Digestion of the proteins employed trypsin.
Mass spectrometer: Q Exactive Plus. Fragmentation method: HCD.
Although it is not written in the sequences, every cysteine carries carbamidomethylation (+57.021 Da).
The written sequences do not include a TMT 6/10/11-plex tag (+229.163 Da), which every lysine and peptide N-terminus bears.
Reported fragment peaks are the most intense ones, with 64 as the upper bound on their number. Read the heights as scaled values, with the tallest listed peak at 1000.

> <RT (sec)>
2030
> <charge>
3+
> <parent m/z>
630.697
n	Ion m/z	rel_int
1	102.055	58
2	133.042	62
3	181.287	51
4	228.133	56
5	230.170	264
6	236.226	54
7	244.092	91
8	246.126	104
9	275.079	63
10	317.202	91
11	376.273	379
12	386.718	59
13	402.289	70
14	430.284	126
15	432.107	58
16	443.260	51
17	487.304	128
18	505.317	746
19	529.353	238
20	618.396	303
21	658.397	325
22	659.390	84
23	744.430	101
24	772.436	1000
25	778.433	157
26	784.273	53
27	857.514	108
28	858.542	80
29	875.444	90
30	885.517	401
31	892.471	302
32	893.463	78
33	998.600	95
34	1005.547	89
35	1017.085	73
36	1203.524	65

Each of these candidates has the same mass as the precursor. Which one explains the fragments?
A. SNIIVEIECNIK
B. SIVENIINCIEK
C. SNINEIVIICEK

Candidate B, SIVENIINCIEK. In terms of matched b and y ions, the counts are 6 for A, 13 for B and 4 for C.

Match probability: 0.99
Fragment annotation:
772.436,b5
505.317,y2
885.517,b6
376.273,y1
658.397,b4
618.396,y3
892.471,y5
230.170,cleaved tag
529.353,b3
778.433,y4
487.304,y2-H2O
430.284,b2
998.600,b7
244.092,internal EN
317.202,b1
875.444,y5-NH3
1005.547,y6
402.289,a2
275.079,internal NC
133.042,immonium C(cam)
102.055,immonium E
228.133,internal NI